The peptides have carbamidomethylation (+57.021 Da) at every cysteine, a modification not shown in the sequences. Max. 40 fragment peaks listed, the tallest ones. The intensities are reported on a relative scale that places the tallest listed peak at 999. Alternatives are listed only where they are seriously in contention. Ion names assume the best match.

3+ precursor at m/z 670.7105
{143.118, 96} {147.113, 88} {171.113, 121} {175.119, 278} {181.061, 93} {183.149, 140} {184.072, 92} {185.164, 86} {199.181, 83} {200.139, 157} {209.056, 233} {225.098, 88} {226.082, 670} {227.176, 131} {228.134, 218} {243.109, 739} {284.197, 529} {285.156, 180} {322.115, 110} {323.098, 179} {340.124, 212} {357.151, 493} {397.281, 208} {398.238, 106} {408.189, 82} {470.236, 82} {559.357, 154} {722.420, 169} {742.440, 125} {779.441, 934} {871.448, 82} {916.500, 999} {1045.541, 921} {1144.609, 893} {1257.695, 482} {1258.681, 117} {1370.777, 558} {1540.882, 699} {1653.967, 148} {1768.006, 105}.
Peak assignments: y1 = 175.119 | y5 = 559.357 | y6 = 722.420 | y7 = 779.441 | y8 = 916.500 | y9 = 1045.541 | y10 = 1144.609 | y11 = 1257.695 | y12 = 1370.777 | y13++ = 742.440 | y14 = 1540.882 | y15 = 1653.967 | y16 = 1768.006 | b2 = 243.109 | b3 = 357.151 | b4 = 470.236 | b2-H2O = 225.098 | b2-NH3 = 226.082 | b3-NH3 = 340.124 | int. IG-CO = 143.118 | int. IG = 171.113 | int. LL-CO = 199.181 | int. NI-CO = 200.139 | int. LL = 227.176 | int. NI = 228.134 | int. IGL = 284.197 | int. NIG = 285.156 | int. IGLL = 397.281 | int. NIGL = 398.238
Candidate: NQNIGLLLVEHGYATVIR
Estimated confidence: 0.99
Alternatives: none close
Modified residues: none
Calculated mass: 2009.1058 Da
Mass error: +1.9 ppm
Bonds covered: 13 of 17
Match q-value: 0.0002
Neutral mass: 2009.110 Da

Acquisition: The sample under study is from Verticillium dahliae JR2. Sample conditions: strain: JR2; material: mycelium; medium: potato dextrose medium; time: 5 days growth; extract: GFP-Trap pull-down eluate. The sample was digested using trypsin. Spectrometer: Q Exactive HF. Charge deconvolution was applied to those fragments whose charge was readable.